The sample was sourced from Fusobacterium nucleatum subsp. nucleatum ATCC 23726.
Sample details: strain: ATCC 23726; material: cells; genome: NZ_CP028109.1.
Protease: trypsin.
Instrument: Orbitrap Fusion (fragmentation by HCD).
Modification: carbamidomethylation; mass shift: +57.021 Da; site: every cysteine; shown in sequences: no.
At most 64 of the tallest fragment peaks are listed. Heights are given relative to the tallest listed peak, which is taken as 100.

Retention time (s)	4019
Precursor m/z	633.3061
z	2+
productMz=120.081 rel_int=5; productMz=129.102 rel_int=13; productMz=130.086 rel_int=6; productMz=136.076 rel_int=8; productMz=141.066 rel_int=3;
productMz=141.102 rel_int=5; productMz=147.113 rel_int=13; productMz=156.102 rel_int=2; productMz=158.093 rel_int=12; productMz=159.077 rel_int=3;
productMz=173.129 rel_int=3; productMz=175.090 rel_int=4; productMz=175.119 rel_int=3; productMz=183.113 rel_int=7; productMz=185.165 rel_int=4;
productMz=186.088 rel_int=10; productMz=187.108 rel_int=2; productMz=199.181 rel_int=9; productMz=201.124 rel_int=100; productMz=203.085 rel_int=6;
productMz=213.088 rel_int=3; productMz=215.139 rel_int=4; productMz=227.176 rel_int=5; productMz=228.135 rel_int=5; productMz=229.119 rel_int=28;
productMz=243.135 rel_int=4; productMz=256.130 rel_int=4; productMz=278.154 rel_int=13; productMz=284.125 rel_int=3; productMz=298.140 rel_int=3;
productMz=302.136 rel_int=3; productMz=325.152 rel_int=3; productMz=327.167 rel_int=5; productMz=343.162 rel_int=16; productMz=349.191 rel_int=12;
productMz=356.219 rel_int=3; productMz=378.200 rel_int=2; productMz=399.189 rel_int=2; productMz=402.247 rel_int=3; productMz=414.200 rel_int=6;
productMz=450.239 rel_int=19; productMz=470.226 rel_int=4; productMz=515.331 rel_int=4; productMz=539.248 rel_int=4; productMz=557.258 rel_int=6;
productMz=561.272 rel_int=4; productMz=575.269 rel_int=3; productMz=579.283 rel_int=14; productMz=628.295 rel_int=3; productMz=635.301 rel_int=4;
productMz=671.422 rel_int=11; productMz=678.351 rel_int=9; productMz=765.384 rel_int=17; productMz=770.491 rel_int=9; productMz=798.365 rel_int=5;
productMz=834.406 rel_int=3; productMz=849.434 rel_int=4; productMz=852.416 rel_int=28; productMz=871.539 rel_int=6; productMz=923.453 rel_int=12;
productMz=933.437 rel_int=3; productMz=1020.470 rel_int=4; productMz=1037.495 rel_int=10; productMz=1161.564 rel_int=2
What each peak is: 147.113 (y1+ +K); 278.154 (y2+ +M); 349.191 (y3+ +A); 450.239 (y4+ +T); 579.283 (y5+ +E); 678.351 (y6+ +V); 765.384 (y7+ +S); 852.416 (y8+ +S); 923.453 (y9+ +A); 1037.495 (y10+ +N); 229.119 (b2+ +DL); 343.162 (b3+ +N); 414.200 (b4+ +A); 129.102 (y1-H2O+); 130.086 (y1-NH3+); 561.272 (y5-H2O+); 834.406 (y8-H2O+); 1020.470 (y10-NH3+); 325.152 (b3-H2O+); 798.365 (b8-H2O+); 201.124 (a2+); 141.066 (int. AS-H2O); 158.093 (int. NA-CO); 159.077 (int. AS); 175.090 (int. AM-CO); 186.088 (int. NA); 187.108 (int. SV); 203.085 (int. AM); 228.135 (int. LN); 284.125 (int. ETA-H2O); 302.136 (int. ETA)
Top candidate: DLNASSVETAMK
Confidence: 0.99
Chemical formula: C51H88N14O21S
Calculated mass: 1264.5969 Da
Intensity explained: 73%
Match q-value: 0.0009
Protein match: Large ribosomal subunit protein uL11 (rplK, Q8RHI2)
Residues: 115-126
Neutral mass: 1264.598 Da
Termini: one end was not made by the enzyme
Stretches of unproven order: D1-L2